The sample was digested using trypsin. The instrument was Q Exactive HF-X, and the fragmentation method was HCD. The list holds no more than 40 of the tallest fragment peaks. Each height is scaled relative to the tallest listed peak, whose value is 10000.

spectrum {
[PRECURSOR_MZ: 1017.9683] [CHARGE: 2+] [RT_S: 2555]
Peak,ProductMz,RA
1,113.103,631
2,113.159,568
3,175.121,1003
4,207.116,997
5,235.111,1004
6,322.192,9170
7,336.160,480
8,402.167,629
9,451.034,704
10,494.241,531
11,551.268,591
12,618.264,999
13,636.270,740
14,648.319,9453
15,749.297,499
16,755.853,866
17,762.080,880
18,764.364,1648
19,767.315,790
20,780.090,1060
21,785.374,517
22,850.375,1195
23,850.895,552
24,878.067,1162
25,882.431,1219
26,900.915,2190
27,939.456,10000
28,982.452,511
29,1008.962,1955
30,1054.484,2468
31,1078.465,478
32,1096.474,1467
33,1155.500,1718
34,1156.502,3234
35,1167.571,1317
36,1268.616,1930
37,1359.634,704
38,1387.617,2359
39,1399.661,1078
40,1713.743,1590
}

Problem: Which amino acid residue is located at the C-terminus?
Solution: R = arginine.

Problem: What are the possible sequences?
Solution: AYTGDQMTLDGPHPGGDFR, probability 99%

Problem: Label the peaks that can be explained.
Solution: 175.121 -> y1; 207.116 -> a2; 235.111 -> b2; 322.192 -> y2; 336.160 -> b3; 402.167 -> internal-TGDQ; 494.241 -> y4; 551.268 -> y5; 618.264 -> b6-H2O; 636.270 -> b6; 648.319 -> y6; 749.297 -> b7-H2O; 755.853 -> y14-NH3++; 764.364 -> y14++; 767.315 -> b7; 785.374 -> y7; 882.431 -> y8; 900.915 -> y17++; 939.456 -> y9; 982.452 -> y18++; 1008.962 -> parent-H2O++; 1054.484 -> y10; 1078.465 -> b10-H2O; 1096.474 -> b10; 1167.571 -> y11; 1268.616 -> y12; 1387.617 -> b13; 1399.661 -> y13; 1713.743 -> b17

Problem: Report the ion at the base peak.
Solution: The peak at m/z 939.456 is y9: the last 9 residues (GPHPGGDFR), charge 1+.

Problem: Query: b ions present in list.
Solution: b2, b3, b6, b7, b10, b13 and b17.

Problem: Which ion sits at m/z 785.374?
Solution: The peak at m/z 785.374 comes from y7, that is, the last 7 residues (HPGGDFR), charge 1+.